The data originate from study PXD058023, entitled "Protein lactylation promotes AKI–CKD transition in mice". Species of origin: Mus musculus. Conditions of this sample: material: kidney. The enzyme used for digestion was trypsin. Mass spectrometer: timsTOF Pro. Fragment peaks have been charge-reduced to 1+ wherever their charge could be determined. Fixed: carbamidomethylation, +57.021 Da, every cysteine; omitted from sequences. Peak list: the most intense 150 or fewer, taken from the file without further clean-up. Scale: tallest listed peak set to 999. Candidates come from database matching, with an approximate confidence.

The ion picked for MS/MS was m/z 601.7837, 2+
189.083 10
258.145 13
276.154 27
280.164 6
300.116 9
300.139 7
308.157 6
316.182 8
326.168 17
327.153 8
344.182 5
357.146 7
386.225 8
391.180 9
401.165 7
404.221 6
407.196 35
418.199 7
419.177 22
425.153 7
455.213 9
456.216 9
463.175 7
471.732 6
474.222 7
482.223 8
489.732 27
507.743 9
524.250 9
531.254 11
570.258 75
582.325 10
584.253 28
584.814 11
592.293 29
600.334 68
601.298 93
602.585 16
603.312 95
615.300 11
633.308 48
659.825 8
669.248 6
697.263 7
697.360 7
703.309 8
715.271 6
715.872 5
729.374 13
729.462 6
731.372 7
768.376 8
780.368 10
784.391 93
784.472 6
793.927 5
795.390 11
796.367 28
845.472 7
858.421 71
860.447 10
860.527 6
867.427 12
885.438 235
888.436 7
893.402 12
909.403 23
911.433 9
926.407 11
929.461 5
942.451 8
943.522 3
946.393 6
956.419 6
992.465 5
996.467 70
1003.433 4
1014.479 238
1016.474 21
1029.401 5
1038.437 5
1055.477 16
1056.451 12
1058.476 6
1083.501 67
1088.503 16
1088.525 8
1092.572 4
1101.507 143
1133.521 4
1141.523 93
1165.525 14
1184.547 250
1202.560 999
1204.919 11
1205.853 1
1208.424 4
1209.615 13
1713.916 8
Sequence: TSETK[+86.0368]YMEK
Posterior probability: 90%
Modifications: hydroxyisobutyrylation on K5
Chemical formula: C51H83N11O20S
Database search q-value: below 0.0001
Source protein: Mitochondrial disaggregase (Clpb, Q60649)
Protein positions: 287-295
Species: Mus musculus
Measured neutral mass: 1201.553 Da
Fragment assignments:
276.154,y2
407.196,y3
570.258,y4
784.391,y5
885.438,y6
1014.479,y7
507.743,y7 2+
1101.507,y8
189.083,b2
419.177,b4
633.308,b5
796.367,b6
1056.451,b8
258.145,y2-H2O
867.427,y6-H2O
996.467,y7-H2O
1083.501,y8-H2O
300.116,b3-H2O
401.165,b4-H2O
615.300,b5-H2O
308.157,b5-H2O 2+
909.403,b7-H2O
1038.437,b8-H2O
391.180,a4
768.376,a6
1202.560,prec